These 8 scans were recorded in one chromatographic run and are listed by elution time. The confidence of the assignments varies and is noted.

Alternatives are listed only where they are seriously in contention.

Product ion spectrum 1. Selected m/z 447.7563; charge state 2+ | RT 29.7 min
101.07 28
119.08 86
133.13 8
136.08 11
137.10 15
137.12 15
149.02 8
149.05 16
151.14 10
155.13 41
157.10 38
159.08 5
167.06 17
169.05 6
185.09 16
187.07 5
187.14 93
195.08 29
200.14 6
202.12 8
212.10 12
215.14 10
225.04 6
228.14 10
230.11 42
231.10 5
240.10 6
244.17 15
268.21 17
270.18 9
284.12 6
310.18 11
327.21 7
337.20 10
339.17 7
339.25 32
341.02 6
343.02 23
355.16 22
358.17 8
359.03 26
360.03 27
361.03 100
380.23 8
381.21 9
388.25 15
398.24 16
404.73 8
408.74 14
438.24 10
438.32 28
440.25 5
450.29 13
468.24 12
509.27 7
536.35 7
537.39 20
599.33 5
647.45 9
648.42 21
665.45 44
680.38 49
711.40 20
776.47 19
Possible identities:
1. TITELGEK[Label:2H(4)], probability 40%
Assignments:
133.13 → y1-H2O
151.14 → y1
187.14 → a2
215.14 → b2
337.20 → y3
450.29 → y4
680.38 → y6

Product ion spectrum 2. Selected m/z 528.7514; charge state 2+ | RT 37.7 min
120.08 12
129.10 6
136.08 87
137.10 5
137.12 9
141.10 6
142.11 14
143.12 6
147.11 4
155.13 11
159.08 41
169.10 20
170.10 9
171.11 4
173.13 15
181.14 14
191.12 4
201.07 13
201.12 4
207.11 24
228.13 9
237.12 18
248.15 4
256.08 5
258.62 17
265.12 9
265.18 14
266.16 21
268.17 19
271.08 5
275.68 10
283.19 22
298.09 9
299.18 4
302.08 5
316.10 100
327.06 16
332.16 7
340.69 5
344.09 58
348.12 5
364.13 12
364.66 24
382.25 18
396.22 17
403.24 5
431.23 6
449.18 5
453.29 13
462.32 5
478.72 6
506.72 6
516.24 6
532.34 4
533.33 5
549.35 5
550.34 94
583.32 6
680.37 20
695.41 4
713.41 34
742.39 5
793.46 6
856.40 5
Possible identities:
1. DC[+125.0477]YPAVQK[+8.0142], probability 90%
Assignments:
136.08 → Y immonium
137.12 → y1-H2O
141.10 → int PA-CO
143.12 → int AV-CO
155.13 → y1
169.10 → int PA
171.11 → int AV
228.13 → int VQ
265.18 → y2-H2O
266.16 → y2-NH3
268.17 → int PAV
275.68 → y5^2+
283.19 → y2
316.10 → a2
332.16 → int YPA
344.09 → b2
382.25 → y3
396.22 → int PAVQ
431.23 → int YPAV
453.29 → y4
550.34 → y5
713.41 → y6

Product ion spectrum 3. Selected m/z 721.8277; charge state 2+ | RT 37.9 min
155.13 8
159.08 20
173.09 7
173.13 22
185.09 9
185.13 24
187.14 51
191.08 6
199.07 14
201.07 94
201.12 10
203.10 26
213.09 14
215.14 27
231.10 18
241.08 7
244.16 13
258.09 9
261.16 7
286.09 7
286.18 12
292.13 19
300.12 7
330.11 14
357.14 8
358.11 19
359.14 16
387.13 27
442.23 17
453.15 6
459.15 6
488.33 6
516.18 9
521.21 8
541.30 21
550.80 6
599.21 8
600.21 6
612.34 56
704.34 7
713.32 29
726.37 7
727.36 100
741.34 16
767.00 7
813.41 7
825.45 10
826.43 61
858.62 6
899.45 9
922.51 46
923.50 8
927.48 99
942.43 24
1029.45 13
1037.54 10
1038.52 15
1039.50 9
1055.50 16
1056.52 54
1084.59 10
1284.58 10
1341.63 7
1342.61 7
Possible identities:
1. TGC[+125.0477]ETVDAVQER[+10.0083], probability 90%
Assignments:
159.08 → b2
173.13 → int TV-CO
185.13 → y1
201.12 → int TV
203.10 → int ET-CO
213.09 → int ET-H2O
231.10 → int ET
286.09 → int GC[+125.0477]
330.11 → int C[+125.0477]E-CO
358.11 → int C[+125.0477]E
359.14 → a3
387.13 → b3
442.23 → y3
459.15 → int C[+125.0477]ET
516.18 → b4
541.30 → y4
599.21 → b5-H2O
612.34 → y5
713.32 → precursor-NH3^2+
727.36 → y6
826.43 → y7
927.48 → y8
1038.52 → y9-H2O
1039.50 → y9-NH3
1056.52 → y9
1284.58 → y10

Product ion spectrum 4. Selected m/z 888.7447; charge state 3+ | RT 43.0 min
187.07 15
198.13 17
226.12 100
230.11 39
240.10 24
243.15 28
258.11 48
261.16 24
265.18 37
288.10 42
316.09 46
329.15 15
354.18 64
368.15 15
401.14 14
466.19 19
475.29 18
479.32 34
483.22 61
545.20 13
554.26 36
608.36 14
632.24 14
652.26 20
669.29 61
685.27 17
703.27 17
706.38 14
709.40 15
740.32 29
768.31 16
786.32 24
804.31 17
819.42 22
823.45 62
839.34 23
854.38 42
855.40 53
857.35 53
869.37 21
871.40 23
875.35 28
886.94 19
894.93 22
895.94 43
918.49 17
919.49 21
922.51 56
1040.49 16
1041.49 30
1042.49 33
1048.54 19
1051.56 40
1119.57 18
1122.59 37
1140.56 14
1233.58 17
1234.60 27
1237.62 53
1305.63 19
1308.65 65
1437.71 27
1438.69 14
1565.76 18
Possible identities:
1. SC[+125.0477]TQSATAPQQEADAEVNTETLNK picked at isotope +3, probability 90%
Assignments:
243.15 → y2-H2O
261.16 → y2
288.10 → a2
316.09 → b2
475.29 → y4
545.20 → b4
632.24 → b5
685.27 → b6-H2O
703.27 → b6
786.32 → b7-H2O
804.31 → b7
819.42 → y7
857.35 → b8-H2O
875.35 → b8
918.49 → y8
919.49 → y8 iso1
1233.58 → y11
1234.60 → y11 iso1

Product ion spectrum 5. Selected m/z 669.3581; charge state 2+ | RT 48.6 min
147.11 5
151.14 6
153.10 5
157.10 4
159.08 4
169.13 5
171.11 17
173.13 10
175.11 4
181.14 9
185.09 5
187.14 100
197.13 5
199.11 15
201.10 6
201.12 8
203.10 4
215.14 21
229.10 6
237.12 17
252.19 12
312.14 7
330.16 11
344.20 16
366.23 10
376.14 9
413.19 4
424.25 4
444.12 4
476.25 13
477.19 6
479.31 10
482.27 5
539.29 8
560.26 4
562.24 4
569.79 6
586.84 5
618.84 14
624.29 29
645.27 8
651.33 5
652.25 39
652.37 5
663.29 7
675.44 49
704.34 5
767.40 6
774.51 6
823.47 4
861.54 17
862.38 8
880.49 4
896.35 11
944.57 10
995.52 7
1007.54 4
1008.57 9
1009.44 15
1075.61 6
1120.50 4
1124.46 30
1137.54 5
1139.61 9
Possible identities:
1. TPMM[Oxidation]SVPVLNTK[Label:2H(4)], probability 98%
Assignments:
151.14 → y1
171.11 → a2
199.11 → b2
252.19 → y2
312.14 → b3-H2O
366.23 → y3
376.14 → int PMM[Oxidation]
413.19 → b4-CH4SO
424.25 → int PVLN
477.19 → b4
479.31 → y4
562.24 → int PMM[Oxidation]SV
586.84 → y11-CH4SO^2+
618.84 → y11^2+
645.27 → b6-H2O
663.29 → b6
675.44 → y6
774.51 → y7
861.54 → y8
944.57 → y9-CH4SO
1008.57 → y9
1075.61 → y10-CH4SO
1139.61 → y10

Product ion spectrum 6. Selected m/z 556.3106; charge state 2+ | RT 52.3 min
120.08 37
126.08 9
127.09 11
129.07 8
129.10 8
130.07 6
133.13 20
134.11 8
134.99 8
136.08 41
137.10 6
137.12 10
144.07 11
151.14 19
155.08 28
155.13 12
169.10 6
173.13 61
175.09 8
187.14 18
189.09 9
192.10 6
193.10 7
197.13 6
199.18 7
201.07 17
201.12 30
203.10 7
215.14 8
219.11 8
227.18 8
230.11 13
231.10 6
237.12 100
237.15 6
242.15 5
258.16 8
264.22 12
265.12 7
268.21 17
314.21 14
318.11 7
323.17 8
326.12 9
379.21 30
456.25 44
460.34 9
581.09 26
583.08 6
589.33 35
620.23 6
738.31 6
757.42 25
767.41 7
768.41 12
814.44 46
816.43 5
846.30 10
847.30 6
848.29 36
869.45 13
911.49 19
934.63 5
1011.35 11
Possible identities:
1. SLPGPAPC[+125.0477]LK[+4.0251], probability 90%
Assignments:
133.13 → y1-H2O
134.11 → y1-NH3
151.14 → y1
173.13 → a2
201.12 → b2
264.22 → y2
323.17 → int PGPA
379.21 → y6^2+
456.25 → y8^2+
589.33 → y4
757.42 → y6
814.44 → y7
911.49 → y8

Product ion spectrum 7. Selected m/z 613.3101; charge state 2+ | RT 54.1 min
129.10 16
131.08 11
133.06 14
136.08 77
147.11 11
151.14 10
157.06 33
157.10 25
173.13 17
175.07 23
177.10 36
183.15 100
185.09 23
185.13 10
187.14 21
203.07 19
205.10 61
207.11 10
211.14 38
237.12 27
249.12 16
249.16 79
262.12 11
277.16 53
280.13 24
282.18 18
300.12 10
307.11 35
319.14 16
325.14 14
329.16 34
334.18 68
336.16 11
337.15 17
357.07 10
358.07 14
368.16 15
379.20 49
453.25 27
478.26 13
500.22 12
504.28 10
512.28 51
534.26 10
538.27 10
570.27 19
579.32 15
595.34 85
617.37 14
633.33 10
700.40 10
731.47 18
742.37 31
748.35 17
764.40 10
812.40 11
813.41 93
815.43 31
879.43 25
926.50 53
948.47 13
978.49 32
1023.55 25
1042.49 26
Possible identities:
1. SDPLAYTVC[+125.0477]K[+4.0251], probability 90%
Assignments:
136.08 → Y immonium
151.14 → y1
175.07 → a2
203.07 → b2
282.18 → int PLA
300.12 → b3
336.16 → int AYT
379.20 → y2
478.26 → y3
512.28 → y8^2+
579.32 → y4
742.37 → y5
748.35 → b7
813.41 → y6
926.50 → y7
1023.55 → y8

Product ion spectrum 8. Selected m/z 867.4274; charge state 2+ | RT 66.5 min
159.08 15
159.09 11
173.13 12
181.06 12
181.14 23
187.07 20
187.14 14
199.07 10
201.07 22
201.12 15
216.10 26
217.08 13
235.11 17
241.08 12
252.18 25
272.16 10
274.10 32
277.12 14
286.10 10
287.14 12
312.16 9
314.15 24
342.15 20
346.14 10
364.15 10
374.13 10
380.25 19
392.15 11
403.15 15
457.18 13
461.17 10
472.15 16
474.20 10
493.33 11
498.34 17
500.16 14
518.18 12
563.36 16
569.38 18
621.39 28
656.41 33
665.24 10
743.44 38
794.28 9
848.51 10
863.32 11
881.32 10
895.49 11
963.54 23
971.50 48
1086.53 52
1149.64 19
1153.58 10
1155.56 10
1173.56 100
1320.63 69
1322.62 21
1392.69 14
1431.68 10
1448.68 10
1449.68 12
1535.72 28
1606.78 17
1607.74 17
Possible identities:
1. IC[+125.0477]DQWDNLGALTQK[+4.0251], probability 90%
Assignments:
159.09 → W immonium
314.15 → a2
342.15 → b2
380.25 → y3
457.18 → b3
493.33 → y4
621.39 → y6
848.51 → y8
963.54 → y9
1149.64 → y10
1392.69 → y12

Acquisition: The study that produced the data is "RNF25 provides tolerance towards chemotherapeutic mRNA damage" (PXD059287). Taxonomy: Homo sapiens. Cleaved with trypsin. Instrument: Q Exactive Plus (fragmentation by HCD).